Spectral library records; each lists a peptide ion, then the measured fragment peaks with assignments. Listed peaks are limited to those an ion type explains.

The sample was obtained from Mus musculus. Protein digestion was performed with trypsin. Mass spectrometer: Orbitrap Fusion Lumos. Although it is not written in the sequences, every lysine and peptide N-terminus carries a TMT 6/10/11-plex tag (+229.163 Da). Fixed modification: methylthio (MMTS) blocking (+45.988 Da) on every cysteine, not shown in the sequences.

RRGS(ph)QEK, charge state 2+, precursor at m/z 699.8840
m/z:230.1698 i:6 ann:cleaved tag
m/z:376.2755 i:3 ann:y1
m/z:633.3775 i:2 ann:y3
m/z:650.8958 i:100 ann:precursor-H3PO4²⁺
m/z:668.4152 i:1 ann:b4-H3PO4
m/z:690.8793 i:1 ann:precursor-H2O²⁺
m/z:691.3715 i:4 ann:precursor-NH3²⁺
m/z:759.4197 i:1 ann:y5-H3PO4
m/z:925.5153 i:1 ann:b6-H3PO4
Confidence: firm, 99%